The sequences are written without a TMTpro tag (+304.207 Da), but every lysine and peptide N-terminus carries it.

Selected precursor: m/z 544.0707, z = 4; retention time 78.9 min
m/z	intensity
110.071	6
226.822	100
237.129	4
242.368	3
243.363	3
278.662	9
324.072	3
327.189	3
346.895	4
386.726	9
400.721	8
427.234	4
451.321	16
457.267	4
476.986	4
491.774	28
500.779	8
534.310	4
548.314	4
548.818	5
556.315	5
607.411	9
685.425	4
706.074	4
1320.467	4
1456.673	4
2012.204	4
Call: HNPFLSLVPEQGVK
Certainty: 0.99
Precursor mass error: -0.7 ppm; Share of listed intensity explained: 40%; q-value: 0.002; Order not fixed by the main ion series: H1-N2, L7-Q11, G12-V13
Interpreted peaks: {"110.07": "imm. H", "278.66": "b2^2", "327.19": "b3^2", "400.72": "b4^2", "451.32": "y1", "457.27": "b5^2", "491.77": "b6-H2O^2", "500.78": "b6^2", "548.31": "b7-H2O^2", "548.82": "b7-NH3^2", "556.32": "b2", "607.41": "y3"}

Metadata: Protein digestion was performed with trypsin. Run on Orbitrap Fusion Lumos.